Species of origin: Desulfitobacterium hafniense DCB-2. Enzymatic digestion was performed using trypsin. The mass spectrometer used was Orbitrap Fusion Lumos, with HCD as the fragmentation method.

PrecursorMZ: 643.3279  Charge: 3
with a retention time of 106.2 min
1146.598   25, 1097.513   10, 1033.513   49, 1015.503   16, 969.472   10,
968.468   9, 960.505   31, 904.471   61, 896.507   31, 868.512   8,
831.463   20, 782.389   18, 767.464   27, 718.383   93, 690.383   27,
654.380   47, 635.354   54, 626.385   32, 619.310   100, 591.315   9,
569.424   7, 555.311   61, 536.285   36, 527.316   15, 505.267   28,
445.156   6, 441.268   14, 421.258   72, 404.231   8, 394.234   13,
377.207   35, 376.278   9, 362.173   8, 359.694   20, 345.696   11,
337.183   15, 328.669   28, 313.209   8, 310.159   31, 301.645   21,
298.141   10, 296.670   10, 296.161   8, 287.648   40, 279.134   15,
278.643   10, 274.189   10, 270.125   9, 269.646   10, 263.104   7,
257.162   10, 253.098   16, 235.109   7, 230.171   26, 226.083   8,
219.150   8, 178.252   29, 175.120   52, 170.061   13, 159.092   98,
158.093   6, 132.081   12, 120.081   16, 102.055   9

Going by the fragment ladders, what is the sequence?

In neutral form, the 3+ precursor at m/z 643.3279 has a mass of 1926.962 Da.

In the y series, reading runs from the C-terminus and begins at water plus a proton (19.018):
y1 175.120: +156.102 = R
y2 274.189: +99.069 = V
y3 421.258: +147.069 = F
y4 536.285: +115.027 = D
y5 635.354: +99.069 = V
y6 782.389: +147.035 = M(+15.99)
y7 968.468: +186.079 = W
y8 1097.513: +129.045 = E
From the last y ion to the whole peptide (MH+): 830.46 = a gap, left open

b ions in order from the N-terminus, measured from a proton (1.007):
b1 377.207: +376.200 = M(+15.99) with the terminal +229.16
b2 505.267: +128.060 = Q
b3 619.310: +114.043 = N
b4 718.383: +99.073 = V
b5 831.463: +113.080 = L/I
b6 960.505: +129.042 = E

Peptide matched to the spectrum: (+229.16)-M(+15.99)QNVLEWM(+15.99)VDFVR, computed mass 1926.953 Da. The steps do not tell L from I, so the letters chosen there are not shown by the ladders.

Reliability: 99%
What each peak is: 102.055 [immonium E], 120.081 [immonium F], 158.093 [y1-NH3], 159.092 [immonium W], 175.120 [y1], 230.171 [tag ion], 235.109 [internal DF-CO], 257.162 [y2-NH3], 263.104 [internal DF], 274.189 [y2], 362.173 [internal VDF], 377.207 [b1], 404.231 [y3-NH3], 421.258 [y3], 441.268 [b2-CH4SO], 505.267 [b2], 536.285 [y4], 555.311 [b3-CH4SO], 591.315 [a3], 619.310 [b3], 635.354 [y5], 654.380 [b4-CH4SO], 690.383 [a4], 718.383 [b4], 767.464 [b5-CH4SO], 782.389 [y6], 831.463 [b5], 896.507 [b6-CH4SO], 904.471 [y7-CH4SO], 960.505 [b6], 968.468 [y7], 969.472 [y7 iso1], 1033.513 [y8-CH4SO], 1097.513 [y8], 1146.598 [y9-CH4SO]